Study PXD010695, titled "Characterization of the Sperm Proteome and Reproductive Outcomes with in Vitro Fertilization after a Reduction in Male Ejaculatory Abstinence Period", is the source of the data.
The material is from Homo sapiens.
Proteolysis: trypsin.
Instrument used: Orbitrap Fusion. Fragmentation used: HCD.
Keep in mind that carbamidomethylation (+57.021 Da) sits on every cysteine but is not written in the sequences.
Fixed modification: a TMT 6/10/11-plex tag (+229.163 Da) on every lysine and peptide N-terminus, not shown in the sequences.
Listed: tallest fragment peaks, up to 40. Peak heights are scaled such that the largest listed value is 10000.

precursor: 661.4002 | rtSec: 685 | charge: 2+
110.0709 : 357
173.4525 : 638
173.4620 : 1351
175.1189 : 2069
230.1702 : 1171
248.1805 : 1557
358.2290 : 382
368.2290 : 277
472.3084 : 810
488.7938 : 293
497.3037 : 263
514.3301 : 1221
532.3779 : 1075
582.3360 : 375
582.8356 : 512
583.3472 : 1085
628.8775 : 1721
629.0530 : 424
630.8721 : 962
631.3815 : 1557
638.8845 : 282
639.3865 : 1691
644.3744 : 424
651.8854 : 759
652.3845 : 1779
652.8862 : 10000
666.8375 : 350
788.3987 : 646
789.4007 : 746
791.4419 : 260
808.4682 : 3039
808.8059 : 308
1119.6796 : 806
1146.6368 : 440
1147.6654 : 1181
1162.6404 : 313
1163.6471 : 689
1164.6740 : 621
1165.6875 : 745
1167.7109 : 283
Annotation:
175.1189  y1
808.4682  y7
358.2290  b1
514.3301  b2
368.2290  y3-NH3
791.4419  y7-NH3
497.3037  b2-NH3
652.8862  prec-NH3++
230.1702  whole tag
Match: QRPPQTPLR
Estimated confidence: 90%
Lower-ranked matches: nothing close
Modified residues: only the fixed ones
Elemental formula: C55[13C]4H101N18[15N]O15
Calculated monoisotopic mass: 1320.7829 Da
Error: +2.2 ppm
Cleavages seen: 3 of 8
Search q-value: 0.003
Taxon: Homo sapiens
Observed mass: 1320.786 Da